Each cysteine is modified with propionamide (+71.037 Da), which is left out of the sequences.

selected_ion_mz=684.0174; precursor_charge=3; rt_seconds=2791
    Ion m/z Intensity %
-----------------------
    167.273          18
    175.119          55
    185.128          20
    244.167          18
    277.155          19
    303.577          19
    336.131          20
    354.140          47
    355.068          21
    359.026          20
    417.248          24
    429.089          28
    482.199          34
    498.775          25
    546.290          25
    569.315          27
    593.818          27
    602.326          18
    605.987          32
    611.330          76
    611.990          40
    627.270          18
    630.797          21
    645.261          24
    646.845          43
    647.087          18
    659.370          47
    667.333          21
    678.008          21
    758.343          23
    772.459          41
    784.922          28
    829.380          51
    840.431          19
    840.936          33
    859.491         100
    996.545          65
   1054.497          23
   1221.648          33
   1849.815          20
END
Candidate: SEHQYLAPQHSLLELER (99%)
Modified residues: none | Elemental formula: C90H140N26O29 | Monoisotopic mass: 2049.0280 Da | Precursor mass error: +1.2 ppm | Share of listed intensity explained: 77% | Cleavages seen: 13 of 16 | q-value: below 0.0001 | Protein's organism: Bos taurus | Precursor neutral mass: 2049.030 Da
Assigned peaks: y1 = 175.119, int LA = 185.128, int YL = 277.155, b3-H2O = 336.131, b3 = 354.140, y3 = 417.248, b4 = 482.199, y8^2 = 498.775, y4 = 546.290, y10-H2O^2 = 602.326, y10^2 = 611.330, y15^3 = 611.990, b11-H2O^2 = 630.797, b5 = 645.261, y11^2 = 646.845, y5 = 659.370, p-H2O^3 = 678.008, b6 = 758.343, y6 = 772.459, y13^2 = 784.922, b7 = 829.380, y14-NH3^2 = 840.431, y14-NH3^2 isotope = 840.936, y7 = 859.491, y8 = 996.545, b9 = 1054.497, y10 = 1221.648

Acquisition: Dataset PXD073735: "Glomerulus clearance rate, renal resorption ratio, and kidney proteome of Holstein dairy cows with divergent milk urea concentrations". Species: Bos taurus. Recorded for this sample: strain: German Holstein; material: kidney cortex and medulla; medium: total mixed ration, 15% crude protein. Proteins were cut into peptides with trypsin. Acquisition instrument: Q Exactive HF.